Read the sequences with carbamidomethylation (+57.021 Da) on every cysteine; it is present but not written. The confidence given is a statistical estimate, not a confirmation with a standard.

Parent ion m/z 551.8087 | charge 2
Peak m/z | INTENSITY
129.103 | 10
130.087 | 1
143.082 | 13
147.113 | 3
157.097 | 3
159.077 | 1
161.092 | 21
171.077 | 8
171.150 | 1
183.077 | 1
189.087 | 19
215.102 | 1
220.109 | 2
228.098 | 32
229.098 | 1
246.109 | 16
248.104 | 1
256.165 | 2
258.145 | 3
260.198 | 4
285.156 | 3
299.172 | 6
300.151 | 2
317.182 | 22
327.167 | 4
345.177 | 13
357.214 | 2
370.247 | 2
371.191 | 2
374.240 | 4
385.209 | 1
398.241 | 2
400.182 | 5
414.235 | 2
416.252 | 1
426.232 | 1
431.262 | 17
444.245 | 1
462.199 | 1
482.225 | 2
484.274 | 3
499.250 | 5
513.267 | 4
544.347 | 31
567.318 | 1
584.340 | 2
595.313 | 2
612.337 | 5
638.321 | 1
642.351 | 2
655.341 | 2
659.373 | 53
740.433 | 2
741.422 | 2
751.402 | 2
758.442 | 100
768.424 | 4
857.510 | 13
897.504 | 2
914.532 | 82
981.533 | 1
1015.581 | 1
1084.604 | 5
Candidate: STGVVDLGNIK, confident
Mods: none | Molecular formula: C47H83N13O17 | Monoisotopic mass: 1101.6030 Da | Mass error: -0.1 ppm | Explained intensity: 88% | Bond coverage: 10 of 10 | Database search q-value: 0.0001
Peak annotations: {"129.103": "y1-H2O", "130.087": "y1-NH3", "147.113": "y1", "157.097": "internal-GV", "159.077": "internal-TG", "161.092": "a2", "171.077": "b2-H2O", "189.087": "b2", "215.102": "internal-VD", "228.098": "b3-H2O", "246.109": "b3", "256.165": "internal-GVV", "258.145": "internal-TGV", "260.198": "y2", "285.156": "internal-LGN", "317.182": "a4", "327.167": "b4-H2O", "345.177": "b4", "357.214": "y3-NH3", "371.191": "internal-GVVD", "374.240": "y3", "385.209": "internal-VDLG", "398.241": "internal-LGNI", "400.182": "internal-DLGN", "414.235": "y4-NH3", "416.252": "a5", "426.232": "b5-H2O", "431.262": "y4", "444.245": "b5", "544.347": "y5", "642.351": "y6-NH3", "659.373": "y6", "740.433": "y7-H2O", "741.422": "y7-NH3", "758.442": "y7", "857.510": "y8", "897.504": "y9-NH3", "914.532": "y9", "1015.581": "y10"}

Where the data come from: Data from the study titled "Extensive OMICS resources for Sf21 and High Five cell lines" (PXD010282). The study's record names Spodoptera frugiperda and Trichoplusia ni. Conditions of this sample: strain: High Five; material: cells; extract: tryptic peptides, high pH reversed-phase prefractionated; method: MaxQuant Andromeda peak list, HCD FTMS. The enzyme used for digestion was trypsin. Charge deconvolution was applied to those fragments whose charge was readable.